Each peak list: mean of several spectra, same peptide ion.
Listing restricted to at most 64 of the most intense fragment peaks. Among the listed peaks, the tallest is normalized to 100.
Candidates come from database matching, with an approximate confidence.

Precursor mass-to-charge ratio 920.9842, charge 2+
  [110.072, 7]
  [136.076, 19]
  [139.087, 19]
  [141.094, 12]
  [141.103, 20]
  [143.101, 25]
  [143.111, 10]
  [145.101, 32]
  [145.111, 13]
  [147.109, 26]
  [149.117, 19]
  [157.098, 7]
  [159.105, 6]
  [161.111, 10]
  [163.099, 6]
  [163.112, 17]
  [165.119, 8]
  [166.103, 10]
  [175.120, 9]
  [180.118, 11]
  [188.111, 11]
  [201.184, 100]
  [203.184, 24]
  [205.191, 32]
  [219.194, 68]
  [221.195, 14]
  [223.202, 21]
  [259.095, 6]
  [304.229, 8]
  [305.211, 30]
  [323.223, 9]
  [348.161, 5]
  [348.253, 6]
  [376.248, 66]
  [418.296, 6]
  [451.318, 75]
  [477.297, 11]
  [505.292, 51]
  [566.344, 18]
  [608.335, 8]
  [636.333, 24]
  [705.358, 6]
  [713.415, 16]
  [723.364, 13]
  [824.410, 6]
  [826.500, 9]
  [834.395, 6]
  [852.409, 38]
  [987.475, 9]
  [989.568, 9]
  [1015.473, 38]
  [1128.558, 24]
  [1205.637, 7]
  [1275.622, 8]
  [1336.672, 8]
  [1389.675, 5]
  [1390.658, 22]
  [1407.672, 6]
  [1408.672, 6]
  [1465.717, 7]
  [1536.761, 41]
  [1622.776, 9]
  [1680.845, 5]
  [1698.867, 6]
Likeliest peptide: [iTRAQ8plex]-AEMSEYLFDK[iTRAQ8plex]
Confidence: 99%
Mods: an iTRAQ 8-plex tag on the N-terminus and an iTRAQ 8-plex tag on K10
Calculated monoisotopic mass: 1839.9538 Da
Bonds covered: 9 of 9
Taxon: Escherichia coli
Order not fixed by the main ion series: none
Peak assignments: 136.076 [imm Y] | 305.211 [intact tag] | 348.253 [a1] | 376.248 [b1] | 451.318 [y1] | 477.297 [a2] | 505.292 [b2] | 566.344 [y2] | 608.335 [a3] | 636.333 [b3] | 705.358 [b4-18] | 713.415 [y3] | 723.364 [b4] | 824.410 [a5] | 826.500 [y4] | 834.395 [b5-18] | 852.409 [b5] | 987.475 [a6] | 989.568 [y5] | 1015.473 [b6] | 1128.558 [b7] | 1205.637 [y7] | 1275.622 [b8] | 1336.672 [y8] | 1390.658 [b9] | 1465.717 [y9]

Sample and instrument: The sample under study is from Escherichia coli. Ion dissociation was performed by HCD.